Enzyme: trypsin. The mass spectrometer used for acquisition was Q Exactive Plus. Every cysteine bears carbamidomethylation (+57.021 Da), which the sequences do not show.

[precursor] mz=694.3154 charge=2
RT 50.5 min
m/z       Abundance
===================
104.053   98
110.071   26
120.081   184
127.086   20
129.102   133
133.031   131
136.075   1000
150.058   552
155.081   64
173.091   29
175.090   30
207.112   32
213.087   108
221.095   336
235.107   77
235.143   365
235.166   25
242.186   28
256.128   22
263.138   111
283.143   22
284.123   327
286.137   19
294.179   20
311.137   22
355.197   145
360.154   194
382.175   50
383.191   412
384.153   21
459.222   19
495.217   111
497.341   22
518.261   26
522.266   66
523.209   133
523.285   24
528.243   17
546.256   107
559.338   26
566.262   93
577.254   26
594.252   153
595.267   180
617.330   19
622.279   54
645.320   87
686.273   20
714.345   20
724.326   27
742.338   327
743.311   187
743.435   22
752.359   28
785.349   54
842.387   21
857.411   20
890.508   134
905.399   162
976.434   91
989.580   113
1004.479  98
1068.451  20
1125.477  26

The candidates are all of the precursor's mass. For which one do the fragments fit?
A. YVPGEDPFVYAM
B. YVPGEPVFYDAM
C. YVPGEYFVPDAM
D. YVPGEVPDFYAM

Answer: D (YVPGEVPDFYAM). Tally of matched b and y ions: 9 for A, 6 for B, 6 for C and 11 for D.

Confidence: very high, 99%
Identified fragments: y1 = 150.058, y2 = 221.095, y3 = 384.153, y6 = 743.311, y7 = 842.387, y10 = 1125.477, b2 = 263.138, b5 = 546.256, b6 = 645.320, b8 = 857.411, b9 = 1004.479, b5-H2O = 528.243, a2 = 235.143, a5 = 518.261, a6 = 617.330, internal PG-CO = 127.086, internal PG = 155.081, internal YA-CO = 207.112, internal PD = 213.087, internal YA = 235.107, internal FY-CO = 283.143, internal PGE = 284.123, internal GEV = 286.137, internal FY = 311.137, internal PDF = 360.154, internal FYA = 382.175, internal VPGE = 383.191, internal VPDF = 459.222, internal PDFYA = 594.252, internal PGEVPD = 595.267, immonium M = 104.053, immonium F = 120.081, immonium Y = 136.075